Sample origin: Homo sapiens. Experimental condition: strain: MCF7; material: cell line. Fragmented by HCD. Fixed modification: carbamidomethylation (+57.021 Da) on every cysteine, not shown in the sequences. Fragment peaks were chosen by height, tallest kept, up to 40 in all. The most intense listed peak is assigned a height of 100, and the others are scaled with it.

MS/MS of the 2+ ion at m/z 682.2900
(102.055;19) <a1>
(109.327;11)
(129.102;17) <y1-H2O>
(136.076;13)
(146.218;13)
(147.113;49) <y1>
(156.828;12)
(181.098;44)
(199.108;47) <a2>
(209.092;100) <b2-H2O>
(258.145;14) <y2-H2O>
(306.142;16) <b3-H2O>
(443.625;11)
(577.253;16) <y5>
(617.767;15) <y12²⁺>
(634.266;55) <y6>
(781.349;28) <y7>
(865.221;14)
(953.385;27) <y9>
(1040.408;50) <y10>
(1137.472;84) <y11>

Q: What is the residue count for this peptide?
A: 13 amino acid residues.

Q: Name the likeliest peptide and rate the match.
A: EPPSGDFGGDEEK, 0.99